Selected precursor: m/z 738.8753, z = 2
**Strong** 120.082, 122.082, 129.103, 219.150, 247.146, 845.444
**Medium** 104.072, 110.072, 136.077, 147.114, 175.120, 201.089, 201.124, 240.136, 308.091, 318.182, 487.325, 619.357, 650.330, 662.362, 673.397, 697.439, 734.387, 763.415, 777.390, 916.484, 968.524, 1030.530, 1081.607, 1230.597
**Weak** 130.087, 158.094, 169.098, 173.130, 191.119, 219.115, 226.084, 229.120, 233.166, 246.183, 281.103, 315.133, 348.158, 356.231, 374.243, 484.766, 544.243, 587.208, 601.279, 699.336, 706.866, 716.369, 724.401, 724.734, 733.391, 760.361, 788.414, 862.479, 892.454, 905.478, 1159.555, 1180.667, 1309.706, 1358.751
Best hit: VFAENAGDGELQVK
P(correct): 99%
Elemental formula: C64H101N17O23; Mass error: +7.1 ppm; Share of listed intensity explained: 40%; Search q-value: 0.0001; Measured neutral mass: 1475.736 Da; Order not shown by the fragments: V1-F2, G9-E10
Peak labels: 120.082 (imm F) | 129.103 (y1-H2O) | 130.087 (y1-NH3) | 147.114 (y1) | 219.150 (a2) | 246.183 (y2) | 247.146 (b2) | 315.133 (internal-AEN) | 318.182 (b3) | 348.158 (internal-FAE) | 356.231 (y3-H2O) | 374.243 (y3) | 487.325 (y4) | 544.243 (b5-NH3) | 673.397 (y6) | 788.414 (y7) | 845.444 (y8) | 916.484 (y9) | 1030.530 (y10) | 1159.555 (y11) | 1230.597 (y12)

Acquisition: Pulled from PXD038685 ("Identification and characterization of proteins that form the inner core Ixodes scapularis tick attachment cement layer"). The study's record names Ixodes scapularis and Oryctolagus cuniculus. Laser-captured cement from skin cryosections extracted in urea buffer, reduced (TCEP), alkylated (iodoacetamide), trypsin-digested in solution; nanoflow reversed-phase C18 LC-MS/MS on Easy NanoLC II with Q Exactive, searched against tick and rabbit proteins. Experimental condition: extract: urea protein extract, trypsin digest. Digestion enzyme: trypsin. The experiment used Q Exactive HF as its mass spectrometer.